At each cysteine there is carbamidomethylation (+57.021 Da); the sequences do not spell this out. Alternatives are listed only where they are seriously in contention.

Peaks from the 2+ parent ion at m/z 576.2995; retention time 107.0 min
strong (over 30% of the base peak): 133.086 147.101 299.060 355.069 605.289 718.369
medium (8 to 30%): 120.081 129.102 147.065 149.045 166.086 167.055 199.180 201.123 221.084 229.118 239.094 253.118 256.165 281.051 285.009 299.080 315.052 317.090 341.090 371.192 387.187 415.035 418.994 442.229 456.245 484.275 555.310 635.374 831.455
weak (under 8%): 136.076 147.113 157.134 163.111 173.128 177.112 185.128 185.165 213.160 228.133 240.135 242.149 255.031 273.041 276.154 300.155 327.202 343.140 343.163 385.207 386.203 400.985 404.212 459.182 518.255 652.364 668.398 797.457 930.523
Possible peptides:
- VQDLSSGVLSF [fair]
Measured neutral mass: 1150.584 Da
Fragment annotation:
m/z 120.081: imm. F
m/z 166.086: y1
m/z 228.133: b2
m/z 253.118: y2
m/z 343.163: b3
m/z 456.245: b4

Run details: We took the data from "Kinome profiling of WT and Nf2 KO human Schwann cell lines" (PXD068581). Derived from Homo sapiens. Experimental condition: strain: hTERT ipn02.3 2lambda Schwann cell line; material: cultured Schwann cells; genotype: NF2 knockout; clone: NF2 knockout clone 3; medium: DMEM with 10% fetal bovine serum; extract: multiplexed kinase inhibitor bead (MIB) enrichment. The protease used was trypsin. Instrument and fragmentation method: Q Exactive HF, HCD.